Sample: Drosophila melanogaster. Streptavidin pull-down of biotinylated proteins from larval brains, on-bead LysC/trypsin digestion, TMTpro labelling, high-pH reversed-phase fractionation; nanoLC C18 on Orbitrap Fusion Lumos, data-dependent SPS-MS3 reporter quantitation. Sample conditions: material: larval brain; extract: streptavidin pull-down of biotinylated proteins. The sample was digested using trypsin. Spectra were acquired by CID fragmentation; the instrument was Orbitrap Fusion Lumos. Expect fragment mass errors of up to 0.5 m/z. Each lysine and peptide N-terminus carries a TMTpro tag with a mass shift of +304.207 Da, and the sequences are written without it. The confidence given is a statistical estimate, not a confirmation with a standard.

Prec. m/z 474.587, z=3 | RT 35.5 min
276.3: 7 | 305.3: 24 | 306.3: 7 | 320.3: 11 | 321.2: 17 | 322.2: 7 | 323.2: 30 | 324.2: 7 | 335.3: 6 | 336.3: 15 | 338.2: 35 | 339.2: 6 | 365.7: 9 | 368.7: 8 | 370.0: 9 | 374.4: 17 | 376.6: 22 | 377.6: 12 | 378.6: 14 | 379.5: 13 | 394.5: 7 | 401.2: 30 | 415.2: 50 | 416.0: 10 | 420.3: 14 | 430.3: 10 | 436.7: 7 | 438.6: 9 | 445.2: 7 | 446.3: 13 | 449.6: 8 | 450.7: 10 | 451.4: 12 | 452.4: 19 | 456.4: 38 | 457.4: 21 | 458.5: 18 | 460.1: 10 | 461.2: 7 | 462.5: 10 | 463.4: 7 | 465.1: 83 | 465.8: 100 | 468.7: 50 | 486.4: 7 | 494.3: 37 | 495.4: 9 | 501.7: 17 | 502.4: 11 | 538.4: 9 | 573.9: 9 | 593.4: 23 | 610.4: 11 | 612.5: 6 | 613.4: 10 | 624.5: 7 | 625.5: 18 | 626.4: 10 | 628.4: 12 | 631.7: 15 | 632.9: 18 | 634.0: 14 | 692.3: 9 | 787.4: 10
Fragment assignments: 276.3 is y2; 365.7 is y6++; 394.5 is y7++; 415.2 is b5++; 420.3 is b1; 465.1 is b6++; 468.7 is precursor-H2O+++; 494.3 is y4; 495.4 is y4 isotope; 501.7 is y9++; 538.4 is b7++; 573.9 is b8++; 593.4 is y5; 624.5 is b9++; 692.3 is b4; 787.4 is y7
What it could be:
1) DSQGHVFATR (0.99)
PTMs: only the fixed ones
Chemical formula: C55[13C]7H97N17[15N]2O19
Calculated mass: 1420.7384 Da
Share of listed intensity explained: 32%
Cleavages seen: 8 of 9
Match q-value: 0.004
Source protein: Small ribosomal subunit protein eS4 (RpS4, P41042)
Species: Drosophila melanogaster
Residues whose order the peaks leave open: S2-Q3